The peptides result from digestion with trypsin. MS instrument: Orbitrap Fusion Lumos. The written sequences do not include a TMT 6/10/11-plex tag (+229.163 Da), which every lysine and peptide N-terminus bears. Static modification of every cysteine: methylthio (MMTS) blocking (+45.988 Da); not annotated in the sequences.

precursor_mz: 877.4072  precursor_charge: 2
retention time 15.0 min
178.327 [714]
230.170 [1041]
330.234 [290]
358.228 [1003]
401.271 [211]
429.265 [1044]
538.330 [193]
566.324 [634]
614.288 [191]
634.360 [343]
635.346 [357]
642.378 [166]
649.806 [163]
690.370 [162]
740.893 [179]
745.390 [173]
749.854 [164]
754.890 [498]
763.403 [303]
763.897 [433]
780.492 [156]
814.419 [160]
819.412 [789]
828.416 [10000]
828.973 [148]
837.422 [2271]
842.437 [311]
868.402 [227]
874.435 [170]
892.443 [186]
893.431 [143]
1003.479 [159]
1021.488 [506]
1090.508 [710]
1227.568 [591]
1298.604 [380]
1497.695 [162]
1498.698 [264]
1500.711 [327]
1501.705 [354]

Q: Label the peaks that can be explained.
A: whole tag at 230.170; a1 at 330.234; b1 at 358.228; a2 at 401.271; b2 at 429.265; a3 at 538.330; b3 at 566.324; y8-H3PO4^2+ at 614.288; y3 at 634.360; b4-H3PO4 at 635.346; y9-H3PO4^2+ at 649.806; y4-H2O at 745.390; y4 at 763.403; prec-H3PO4^2+ at 828.416; prec-H2O^2+ at 868.402; y5-H2O at 874.435; y5 at 892.443; b6-H3PO4 at 893.431; y6-H2O at 1003.479; y6 at 1021.488; y7-H3PO4 at 1090.508; y8-H3PO4 at 1227.568; y9-H3PO4 at 1298.604

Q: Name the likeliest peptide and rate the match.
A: {"QAHS(+79.97)EEEEEK": 0.99}

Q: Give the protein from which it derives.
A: Histidine-rich Ca2+ binding protein (Hrc, Q9QZV4), residues 539 to 548.

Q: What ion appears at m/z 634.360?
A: The ion at m/z 634.360 is y3, corresponding to the last 3 residues (EEK), charge 1+.

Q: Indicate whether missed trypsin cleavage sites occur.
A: Zero missed sites.